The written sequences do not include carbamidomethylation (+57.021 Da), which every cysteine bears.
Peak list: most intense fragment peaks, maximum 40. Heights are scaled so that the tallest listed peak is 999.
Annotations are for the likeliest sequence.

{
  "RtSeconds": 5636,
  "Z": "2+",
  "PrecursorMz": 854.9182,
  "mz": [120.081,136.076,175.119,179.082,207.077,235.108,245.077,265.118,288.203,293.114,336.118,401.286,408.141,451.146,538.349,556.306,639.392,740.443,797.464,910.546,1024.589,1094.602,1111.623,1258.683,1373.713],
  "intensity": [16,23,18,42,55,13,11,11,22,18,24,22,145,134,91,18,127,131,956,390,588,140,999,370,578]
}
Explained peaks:
imm(F) 120.081
imm(Y) 136.076
y1 175.119
a1 179.082
b1 207.077
int(FS) 235.108
int(ED) 245.077
y2 288.203
b2 336.118
y3 401.286
b3 451.146
y4 538.349
y5 639.392
y6 740.443
y7 797.464
y8 910.546
y9 1024.589
y10-NH3 1094.602
y10 1111.623
y11 1258.683
y12 1373.713
Interpretation: [+43.0058]-YEDFSNLGTTHLLR
Confidence: fairly high, 85%
Alternatives: something unlisted (very low, 15%)
Calculated monoisotopic mass: 1707.8216 Da; Matched intensity: 96%; Cleavages seen: 13 of 13; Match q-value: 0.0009; Organism: Homo sapiens; Order not fixed by the main ion series: none

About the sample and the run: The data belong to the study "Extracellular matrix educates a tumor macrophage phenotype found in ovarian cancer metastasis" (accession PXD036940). The biological material was derived from Homo sapiens. Recorded for this sample: clinical group: ovarian cancer metastasis; extract: ECM enrichment, urea solubilization, trypsin digest. Peptides were produced with trypsin as the protease. Acquired on Q Exactive.